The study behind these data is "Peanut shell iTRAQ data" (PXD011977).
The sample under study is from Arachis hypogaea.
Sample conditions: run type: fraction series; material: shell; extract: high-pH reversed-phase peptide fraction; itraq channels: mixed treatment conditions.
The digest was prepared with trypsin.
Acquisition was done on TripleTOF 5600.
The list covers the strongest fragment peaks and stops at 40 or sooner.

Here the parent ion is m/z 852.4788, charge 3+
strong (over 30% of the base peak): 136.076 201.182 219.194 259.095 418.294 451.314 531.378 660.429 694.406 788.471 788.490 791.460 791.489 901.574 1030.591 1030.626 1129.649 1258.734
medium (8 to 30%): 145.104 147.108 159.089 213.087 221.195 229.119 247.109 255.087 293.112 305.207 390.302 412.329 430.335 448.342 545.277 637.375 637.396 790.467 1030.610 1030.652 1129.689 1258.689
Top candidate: (+304.21)-LLEQLEVEYETLPGWK(+304.21) (almost certain, 99%)
Elemental formula: C105[13C]14H187N25[15N]2O34; Precursor mass error: +0.1 ppm; Matched intensity: 51%
Peaks accounted for: y4 (791.460), y1 (451.314), immonium Y (136.076), b1 (418.294), b8 (1258.734), b4 (788.490), y3 (694.406), b5 (901.574), b3 (660.429), b2 (531.378), b7 (1129.689), b6 (1030.610), immonium W (159.089), int EV (229.119), int EY (293.112), y2 (637.396), a1 (390.302)